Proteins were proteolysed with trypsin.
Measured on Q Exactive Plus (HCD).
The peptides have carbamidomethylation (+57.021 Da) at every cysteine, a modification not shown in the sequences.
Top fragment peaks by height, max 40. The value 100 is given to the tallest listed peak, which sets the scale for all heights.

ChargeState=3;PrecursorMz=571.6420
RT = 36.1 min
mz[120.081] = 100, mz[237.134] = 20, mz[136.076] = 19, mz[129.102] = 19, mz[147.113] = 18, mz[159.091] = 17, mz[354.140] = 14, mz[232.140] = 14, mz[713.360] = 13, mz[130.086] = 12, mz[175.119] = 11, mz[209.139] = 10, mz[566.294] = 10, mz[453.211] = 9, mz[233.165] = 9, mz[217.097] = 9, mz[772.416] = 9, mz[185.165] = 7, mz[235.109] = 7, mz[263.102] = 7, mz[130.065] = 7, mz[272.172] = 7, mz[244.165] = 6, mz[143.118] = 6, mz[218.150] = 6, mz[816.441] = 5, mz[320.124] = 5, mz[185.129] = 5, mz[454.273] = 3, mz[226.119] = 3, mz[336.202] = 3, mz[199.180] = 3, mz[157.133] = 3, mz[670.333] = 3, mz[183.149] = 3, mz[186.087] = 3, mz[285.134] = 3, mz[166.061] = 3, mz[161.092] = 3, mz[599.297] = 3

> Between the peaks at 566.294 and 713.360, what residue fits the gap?
The two peaks differ by 147.066; this matches phenylalanine (F), residue mass 147.068.

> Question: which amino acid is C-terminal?
It is lysine (K).

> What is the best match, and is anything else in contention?
TDHVLFIASGAFHVAK 0.99

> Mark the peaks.
imm(F) = 120.081; y1-H2O = 129.102; y1-NH3 = 130.086; y1 = 147.113; IA-CO internal = 157.133; IA internal = 185.129; HV-CO internal = 209.139; y2 = 218.150; HV internal = 237.134; FH internal = 285.134; b3 = 354.140; b4 = 453.211; y4 = 454.273; b5 = 566.294; b6 = 713.360; y8 = 816.441

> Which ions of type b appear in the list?
b3, b4, b5 and b6.